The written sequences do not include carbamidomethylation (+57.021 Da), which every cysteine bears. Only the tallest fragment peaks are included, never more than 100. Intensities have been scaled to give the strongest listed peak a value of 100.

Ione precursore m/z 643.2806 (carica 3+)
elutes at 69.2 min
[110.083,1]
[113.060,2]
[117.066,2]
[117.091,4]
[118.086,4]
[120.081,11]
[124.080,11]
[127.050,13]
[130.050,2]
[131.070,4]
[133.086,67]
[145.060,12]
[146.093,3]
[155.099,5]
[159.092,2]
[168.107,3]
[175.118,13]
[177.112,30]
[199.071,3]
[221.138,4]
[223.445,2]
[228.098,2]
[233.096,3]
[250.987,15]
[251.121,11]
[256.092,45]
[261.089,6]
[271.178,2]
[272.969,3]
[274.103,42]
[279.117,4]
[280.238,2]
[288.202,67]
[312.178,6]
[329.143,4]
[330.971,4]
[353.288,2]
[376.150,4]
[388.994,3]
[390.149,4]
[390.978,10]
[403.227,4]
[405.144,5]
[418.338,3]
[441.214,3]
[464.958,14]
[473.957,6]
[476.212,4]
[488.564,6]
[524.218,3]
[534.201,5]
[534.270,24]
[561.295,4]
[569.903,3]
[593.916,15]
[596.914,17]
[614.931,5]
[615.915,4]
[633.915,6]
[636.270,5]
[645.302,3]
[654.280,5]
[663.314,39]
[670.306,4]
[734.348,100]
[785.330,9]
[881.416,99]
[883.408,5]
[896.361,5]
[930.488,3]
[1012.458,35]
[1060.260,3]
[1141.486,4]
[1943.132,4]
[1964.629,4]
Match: (ac)-NCGIRGSEMFAEMDLR
P(correct): 90%
Mods: acetylation on the N-terminus | Precursor error: -9.7 ppm | Bonds covered: 8 of 15 | From protein: Lysozyme g-like protein 2 (LYG2, Q86SG7) | Position in protein: 60-75 | Neutral mass: 1926.820 Da
Explained peaks:
internal-GS-CO: 117.066
immonium F: 120.081
internal-GS-H2O: 127.050
internal-GS: 145.060
y1: 175.118
internal-EM-CO: 233.096
internal-MF-CO: 251.121
internal-GSE-H2O: 256.092
internal-EM: 261.089
y2-NH3: 271.178
internal-GSE: 274.103
internal-MF: 279.117
y2: 288.202
y3: 403.227
internal-GSEM: 405.144
y7++: 441.214
b9++: 524.218
y4: 534.270
y5-H2O: 645.302
y5: 663.314
y6: 734.348
y7: 881.416
y8: 1012.458

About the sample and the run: In terms of species, the sample is from Homo sapiens. The technique used to fragment the peptides was HCD.